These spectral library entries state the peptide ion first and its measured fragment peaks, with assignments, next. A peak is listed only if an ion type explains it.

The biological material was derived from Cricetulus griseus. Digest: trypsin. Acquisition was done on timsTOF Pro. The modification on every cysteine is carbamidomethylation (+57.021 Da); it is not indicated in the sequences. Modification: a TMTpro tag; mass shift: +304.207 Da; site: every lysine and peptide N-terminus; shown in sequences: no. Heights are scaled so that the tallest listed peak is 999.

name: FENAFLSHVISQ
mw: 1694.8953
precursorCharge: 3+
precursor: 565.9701
m_z: [110.072, 120.082, 147.077, 305.214, 320.170, 324.169, 338.183, 424.287, 437.250, 452.282, 485.249, 553.328, 581.325, 667.369, 695.369, 738.411, 748.390, 766.402, 885.474, 913.468, 1026.567, 1095.565]
height: [894, 999, 143, 36, 35, 27, 72, 81, 48, 228, 26, 60, 225, 87, 310, 121, 43, 259, 27, 137, 36, 87]
label: ["Imm-H", "Imm-F", "y1", "tag ion", "LSH-H2O internal", "SHV internal", "LSH internal", "a1", "LSHV internal", "b1", "FLSH internal", "a2", "b2", "a3", "b3", "a4", "b4-H2O", "b4", "a5", "b5", "b6", "b7-H2O"]
Probability correct: 0.98

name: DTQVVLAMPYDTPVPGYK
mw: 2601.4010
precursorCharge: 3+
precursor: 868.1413
m_z: [136.076, 155.082, 197.129, 217.082, 376.149, 451.320, 477.199, 482.794, 649.345, 671.402, 720.881, 748.412, 768.454, 847.480, 960.569, 964.578, 1031.607, 1162.646]
height: [105, 68, 22, 20, 61, 107, 82, 23, 165, 96, 47, 435, 999, 516, 185, 103, 148, 116]
label: ["Imm-Y", "PG internal", "PV internal", "DT internal", "PYD internal", "y1", "PYDT internal", "y6++", "b3", "y3", "y10++", "b4", "y4", "b5", "b6", "y6", "b7", "b8"]
Probability correct: 0.99

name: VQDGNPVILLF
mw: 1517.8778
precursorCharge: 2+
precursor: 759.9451
m_z: [120.080, 166.086, 169.135, 197.130, 199.181, 227.176, 287.100, 376.290, 404.283, 532.340, 647.367, 704.388, 790.439, 818.431, 915.481, 969.532, 986.558, 997.521, 1014.554, 1127.639, 1240.723]
height: [29, 21, 189, 45, 37, 10, 12, 37, 46, 57, 60, 87, 53, 999, 172, 81, 75, 42, 220, 70, 14]
label: ["Imm-F", "y1", "PV-CO internal", "PV internal", "IL-CO internal", "IL internal", "DGN internal", "a1", "b1", "b2", "b3", "b4", "a5", "b5", "b6", "y9-H2O", "a7", "b7-NH3", "b7", "b8", "b9"]
Probability correct: 0.99